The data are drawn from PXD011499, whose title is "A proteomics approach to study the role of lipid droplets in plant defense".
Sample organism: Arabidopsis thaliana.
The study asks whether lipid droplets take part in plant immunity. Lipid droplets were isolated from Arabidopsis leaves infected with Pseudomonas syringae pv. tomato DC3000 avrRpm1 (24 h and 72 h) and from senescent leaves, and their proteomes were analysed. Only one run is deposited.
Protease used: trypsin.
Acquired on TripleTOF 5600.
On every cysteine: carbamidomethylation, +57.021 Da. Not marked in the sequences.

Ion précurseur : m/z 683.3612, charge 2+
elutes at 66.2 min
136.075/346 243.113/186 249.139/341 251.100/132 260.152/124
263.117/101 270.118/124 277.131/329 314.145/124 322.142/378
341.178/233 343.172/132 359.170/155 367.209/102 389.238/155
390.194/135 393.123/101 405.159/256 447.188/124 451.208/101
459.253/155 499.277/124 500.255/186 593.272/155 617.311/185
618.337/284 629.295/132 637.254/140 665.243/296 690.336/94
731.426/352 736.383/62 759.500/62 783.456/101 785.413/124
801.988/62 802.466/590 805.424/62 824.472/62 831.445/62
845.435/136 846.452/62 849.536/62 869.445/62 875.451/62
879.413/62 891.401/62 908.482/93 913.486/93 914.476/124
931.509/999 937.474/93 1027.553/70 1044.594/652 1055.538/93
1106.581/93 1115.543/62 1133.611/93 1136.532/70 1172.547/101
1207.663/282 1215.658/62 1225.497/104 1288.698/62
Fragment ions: 389.238 = y3, 618.337 = y5, 731.426 = y6, 802.466 = y7, 931.509 = y8, 1044.594 = y9, 1207.663 = y10, 322.142 = b3, 913.486 = y8-H2O, 914.476 = y8-NH3, 1027.553 = y9-NH3, 136.075 = imm. Y
Candidate: SAYLEALTQEIK (99%)
PTMs: none | Monoisotopic mass: 1364.7187 Da | Precursor error: -8.0 ppm | Cleavages seen: 7 of 11 | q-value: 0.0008 | Neutral mass: 1364.708 Da | Order not fixed by the main ion series: S1-A2, T8-Q9, E10-K12